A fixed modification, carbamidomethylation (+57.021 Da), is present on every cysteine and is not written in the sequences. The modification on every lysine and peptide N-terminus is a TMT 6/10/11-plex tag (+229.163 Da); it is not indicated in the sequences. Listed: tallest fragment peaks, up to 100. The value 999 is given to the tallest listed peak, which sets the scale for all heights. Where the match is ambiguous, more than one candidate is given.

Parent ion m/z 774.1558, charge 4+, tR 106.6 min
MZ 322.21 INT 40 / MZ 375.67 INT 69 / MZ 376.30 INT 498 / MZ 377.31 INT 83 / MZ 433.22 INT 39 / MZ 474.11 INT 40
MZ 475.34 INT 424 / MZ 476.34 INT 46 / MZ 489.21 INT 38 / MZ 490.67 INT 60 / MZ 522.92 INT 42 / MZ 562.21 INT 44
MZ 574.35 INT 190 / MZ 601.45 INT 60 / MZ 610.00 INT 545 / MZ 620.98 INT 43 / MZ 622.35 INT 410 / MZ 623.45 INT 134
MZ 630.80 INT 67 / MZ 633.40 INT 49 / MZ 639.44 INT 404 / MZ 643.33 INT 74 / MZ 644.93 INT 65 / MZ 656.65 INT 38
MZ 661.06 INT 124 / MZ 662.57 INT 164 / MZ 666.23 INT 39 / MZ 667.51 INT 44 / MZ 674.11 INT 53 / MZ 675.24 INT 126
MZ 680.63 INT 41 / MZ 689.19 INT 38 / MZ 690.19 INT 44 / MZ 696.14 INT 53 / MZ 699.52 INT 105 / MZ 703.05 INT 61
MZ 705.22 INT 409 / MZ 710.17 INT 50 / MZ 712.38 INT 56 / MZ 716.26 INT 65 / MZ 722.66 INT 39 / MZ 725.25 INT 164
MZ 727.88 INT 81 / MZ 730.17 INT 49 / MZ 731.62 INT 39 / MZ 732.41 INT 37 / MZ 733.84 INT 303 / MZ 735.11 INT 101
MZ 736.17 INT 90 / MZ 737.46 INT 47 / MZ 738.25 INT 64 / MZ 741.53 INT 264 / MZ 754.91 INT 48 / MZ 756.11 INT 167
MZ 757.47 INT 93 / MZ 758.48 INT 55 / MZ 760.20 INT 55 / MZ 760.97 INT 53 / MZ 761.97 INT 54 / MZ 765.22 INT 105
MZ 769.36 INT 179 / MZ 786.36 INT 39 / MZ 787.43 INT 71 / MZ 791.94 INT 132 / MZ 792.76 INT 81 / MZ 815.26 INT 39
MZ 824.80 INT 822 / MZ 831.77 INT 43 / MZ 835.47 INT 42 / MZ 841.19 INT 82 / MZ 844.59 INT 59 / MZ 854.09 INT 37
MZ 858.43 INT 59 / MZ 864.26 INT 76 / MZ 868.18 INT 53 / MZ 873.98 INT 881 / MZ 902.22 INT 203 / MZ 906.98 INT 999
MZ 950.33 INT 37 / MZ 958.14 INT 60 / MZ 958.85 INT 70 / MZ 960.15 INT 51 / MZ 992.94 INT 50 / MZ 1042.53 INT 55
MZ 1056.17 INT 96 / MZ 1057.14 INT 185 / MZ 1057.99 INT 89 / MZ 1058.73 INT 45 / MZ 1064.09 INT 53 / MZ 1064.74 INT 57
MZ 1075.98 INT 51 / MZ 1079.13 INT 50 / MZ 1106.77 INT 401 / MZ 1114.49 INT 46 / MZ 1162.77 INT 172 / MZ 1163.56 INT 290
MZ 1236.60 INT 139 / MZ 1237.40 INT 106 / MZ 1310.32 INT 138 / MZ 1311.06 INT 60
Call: LQLHQQGLAPEEDNLS(ph)EIFFVK, probability 99%
Formula: C132[13C]8H220N31[15N]2O43P; Calculated mass: 3092.5989 Da; From protein: Zinc finger homeobox protein 4 (ZFHX4, Q86UP3); Protein's organism: Homo sapiens
Ions assigned: 376.30 y1, 377.31 y1+i, 475.34 y2, 476.34 y2+i, 574.35 b8²⁺, 610.00 b9²⁺, 622.35 y3, 623.45 y3+i, 769.36 y4, 787.43 b12²⁺, 841.19 y12-H3PO4²⁺, 902.22 b14²⁺, 992.94 b16-H3PO4²⁺, 1106.77 b17²⁺, 1163.56 b18²⁺, 1236.60 b19²⁺, 1310.32 b20²⁺

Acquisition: The analysed material came from Homo sapiens. Recorded for this sample: strain: HEK293T; material: cells; extract: phosphopeptide enrichment (Fe-NTA); fraction: 6. The protease here was trypsin. Instrument used: Orbitrap Fusion Lumos. Fragmentation used: CID. Fragments were measured at unit resolution, so match them within 0.5 m/z.